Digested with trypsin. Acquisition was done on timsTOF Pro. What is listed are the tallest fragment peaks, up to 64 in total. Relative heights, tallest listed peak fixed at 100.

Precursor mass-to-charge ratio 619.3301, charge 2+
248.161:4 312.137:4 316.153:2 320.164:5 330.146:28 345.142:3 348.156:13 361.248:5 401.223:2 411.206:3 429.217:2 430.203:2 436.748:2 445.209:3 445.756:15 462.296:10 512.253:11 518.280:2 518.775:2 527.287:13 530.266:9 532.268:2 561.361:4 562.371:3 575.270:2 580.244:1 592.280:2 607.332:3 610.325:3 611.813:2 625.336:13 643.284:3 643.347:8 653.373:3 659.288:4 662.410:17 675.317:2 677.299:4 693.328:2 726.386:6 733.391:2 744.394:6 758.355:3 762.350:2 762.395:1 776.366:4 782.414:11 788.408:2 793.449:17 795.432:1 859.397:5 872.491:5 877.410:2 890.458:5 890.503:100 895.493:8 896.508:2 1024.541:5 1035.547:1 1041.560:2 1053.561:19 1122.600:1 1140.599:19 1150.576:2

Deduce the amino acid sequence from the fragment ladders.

The precursor m/z of 619.3301 at charge 2+ translates to a neutral mass of 1236.646 Da.

Beginning at water plus a proton (19.018), read the y ions from the C-terminus:
y2 248.161: +229.143 = a gap consistent with K + T
y3 361.248: +113.087 = L/I
y4 462.296: +101.048 = T
y5 561.361: +99.065 = V
y6 662.410: +101.049 = T
y7 793.449: +131.039 = M
y8 890.503: +97.054 = P
y9 1053.561: +163.058 = Y
y10 1140.599: +87.038 = S
End of the y ladder to MH+: 97.05 = P

The b series is read from the N-terminus and starts from a proton (1.007):
b(n) 348.156: +347.149 = a gap, left open
b(n) 445.209: +97.053 = P
b(n) 677.299: +232.090 = a gap consistent with M + T
b(n) 776.366: +99.067 = V
b(n) 877.410: +101.044 = T
Final b -> MH+ less water: 342.23 = a gap, left open

What the steps support is PSYPMTVTL[229.143 Da]; they leave the rest open. Each L may be isoleucine.

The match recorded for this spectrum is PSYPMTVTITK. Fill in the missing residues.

TK weighs 229.143, for the gap of 229.143.
The whole peptide comes to 1236.642 Da, against 1236.646 measured.

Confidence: 0.99
Annotation: y8 (890.50); b3-H2O (330.15); y10 (1140.60); y9 (1053.56); y6 (662.41); y7 (793.45); y8 2+ (445.76); b3 (348.16); y9 2+ (527.29); y4 (462.30); int. PMTVT (530.27); int. PMTVTI (643.35); y8-H2O (872.49); a3 (320.16); y3 (361.25); b8-H2O (859.40); b7 (776.37); y5 (561.36); b6 (677.30); y2 (248.16); b6-H2O (659.29); b4 (445.21); b7-H2O (758.36); parent-H2O 2+ (610.33); y9-H2O 2+ (518.28); y9-NH3 2+ (518.78); int. PMTV (429.22); y8-H2O 2+ (436.75); b8 (877.41)